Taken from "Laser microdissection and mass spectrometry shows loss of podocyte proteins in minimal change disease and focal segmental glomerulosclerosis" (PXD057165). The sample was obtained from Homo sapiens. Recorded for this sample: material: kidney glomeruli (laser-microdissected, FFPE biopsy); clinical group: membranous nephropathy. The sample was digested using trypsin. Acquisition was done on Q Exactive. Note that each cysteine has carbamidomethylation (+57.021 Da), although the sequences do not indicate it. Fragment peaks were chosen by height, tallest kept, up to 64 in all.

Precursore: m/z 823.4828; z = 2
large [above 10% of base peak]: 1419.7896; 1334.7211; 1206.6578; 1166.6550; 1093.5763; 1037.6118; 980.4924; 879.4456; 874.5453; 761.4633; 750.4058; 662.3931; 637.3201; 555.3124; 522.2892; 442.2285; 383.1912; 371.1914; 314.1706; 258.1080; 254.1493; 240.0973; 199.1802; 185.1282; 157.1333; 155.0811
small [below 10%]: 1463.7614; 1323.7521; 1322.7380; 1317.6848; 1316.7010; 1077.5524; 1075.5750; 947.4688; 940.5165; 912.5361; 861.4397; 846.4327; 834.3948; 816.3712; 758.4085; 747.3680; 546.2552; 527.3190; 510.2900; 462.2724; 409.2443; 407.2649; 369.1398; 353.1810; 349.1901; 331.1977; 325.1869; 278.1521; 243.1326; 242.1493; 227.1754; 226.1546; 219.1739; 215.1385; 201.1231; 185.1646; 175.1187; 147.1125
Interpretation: LIPGVEYLVSIIAMK
How sure: 0.99
Competing matches: none close
Modifications: none | Chemical formula: C78H132N16O20S | Share of listed intensity explained: 30% | Protein match: Tenascin (TNC, P24821) | Species: Homo sapiens | Precursor neutral mass: 1644.951 Da
Peak identities: 147.1125 -> y1 | 199.1802 -> a2 | 227.1754 -> b2 | 254.1493 -> internal PGV | 278.1521 -> y2 | 349.1901 -> y3 | 383.1912 -> internal PGVE | 462.2724 -> y4 | 546.2552 -> internal PGVEY | 662.3931 -> y6 | 761.4633 -> y7 | 874.5453 -> y8 | 1037.6118 -> y9 | 1166.6550 -> y10 | 1322.7380 -> y12 | 1323.7521 -> y12 13C | 1419.7896 -> y13